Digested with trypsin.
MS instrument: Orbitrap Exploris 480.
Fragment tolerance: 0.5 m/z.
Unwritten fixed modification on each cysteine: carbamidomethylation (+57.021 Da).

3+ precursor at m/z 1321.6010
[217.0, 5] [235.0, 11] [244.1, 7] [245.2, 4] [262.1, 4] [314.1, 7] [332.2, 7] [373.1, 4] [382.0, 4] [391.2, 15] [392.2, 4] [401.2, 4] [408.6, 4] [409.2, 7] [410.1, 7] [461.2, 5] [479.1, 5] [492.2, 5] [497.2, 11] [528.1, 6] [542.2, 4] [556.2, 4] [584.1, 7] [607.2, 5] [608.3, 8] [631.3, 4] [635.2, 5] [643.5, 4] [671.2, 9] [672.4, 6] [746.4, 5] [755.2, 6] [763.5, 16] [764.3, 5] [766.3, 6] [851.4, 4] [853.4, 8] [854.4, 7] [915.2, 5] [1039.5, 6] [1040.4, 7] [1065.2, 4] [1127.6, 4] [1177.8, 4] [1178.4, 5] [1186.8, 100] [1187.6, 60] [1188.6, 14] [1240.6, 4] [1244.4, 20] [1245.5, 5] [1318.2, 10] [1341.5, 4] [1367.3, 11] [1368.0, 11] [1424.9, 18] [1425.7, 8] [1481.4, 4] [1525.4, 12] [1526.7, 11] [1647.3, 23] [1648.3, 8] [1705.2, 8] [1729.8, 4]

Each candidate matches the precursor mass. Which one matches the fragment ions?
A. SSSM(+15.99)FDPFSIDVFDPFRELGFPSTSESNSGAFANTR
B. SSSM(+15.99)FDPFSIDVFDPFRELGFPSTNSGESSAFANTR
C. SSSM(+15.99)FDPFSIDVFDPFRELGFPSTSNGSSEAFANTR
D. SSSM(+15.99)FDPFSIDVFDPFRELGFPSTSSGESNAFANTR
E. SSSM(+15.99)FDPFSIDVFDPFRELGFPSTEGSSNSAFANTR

Candidate B, SSSM(+15.99)FDPFSIDVFDPFRELGFPSTNSGESSAFANTR. Number of matched b and y ions: 17 for A, 21 for B, 19 for C, 17 for D and 19 for E.

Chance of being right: 99%
Peak identities:
y22++	1186.8
y23++	1244.4
y26++	1424.9
y15++	763.5
b4-H2O	391.2
y25++	1367.3
b6	671.2
y8	853.4
y5	608.3
b4	409.2
b3-H2O	244.1
y7	766.3
y10	1039.5
b8	915.2
y4	461.2
b3	262.1
y27++	1481.4
y13	1341.5
b5	556.2
y17	1729.8
y12	1240.6
b4-H2O isotope	392.2
y3-NH3	373.1